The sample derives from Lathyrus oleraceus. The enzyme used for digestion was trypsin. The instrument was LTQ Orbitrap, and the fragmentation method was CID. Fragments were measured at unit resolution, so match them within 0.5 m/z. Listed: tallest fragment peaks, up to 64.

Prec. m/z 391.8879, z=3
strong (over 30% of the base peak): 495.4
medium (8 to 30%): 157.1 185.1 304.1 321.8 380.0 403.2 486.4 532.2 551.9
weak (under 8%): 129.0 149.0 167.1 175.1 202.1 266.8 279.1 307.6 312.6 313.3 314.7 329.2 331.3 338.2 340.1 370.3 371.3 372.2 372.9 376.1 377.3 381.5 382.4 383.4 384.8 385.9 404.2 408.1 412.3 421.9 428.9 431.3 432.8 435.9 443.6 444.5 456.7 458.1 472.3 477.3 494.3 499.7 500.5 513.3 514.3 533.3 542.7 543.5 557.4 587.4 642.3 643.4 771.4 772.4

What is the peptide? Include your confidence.
ALKVTEEVER
Estimated probability: 99%

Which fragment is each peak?
175.1 -> y1, 304.1 -> y2, 403.2 -> y3, 202.1 -> y3++, 532.2 -> y4, 495.4 -> y8++, 551.9 -> y9++, 185.1 -> b2, 513.3 -> b5, 642.3 -> b6, 321.8 -> b6++, 771.4 -> b7, 435.9 -> b8++, 486.4 -> y8-H2O++, 404.2 -> y3 13C, 533.3 -> y4 13C, 772.4 -> b7 13C

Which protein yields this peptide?
Ferredoxin--nitrite reductase, chloroplastic (KIW84_073203, A0A9D4VNU4, Pisum sativum), residues 500 to 509.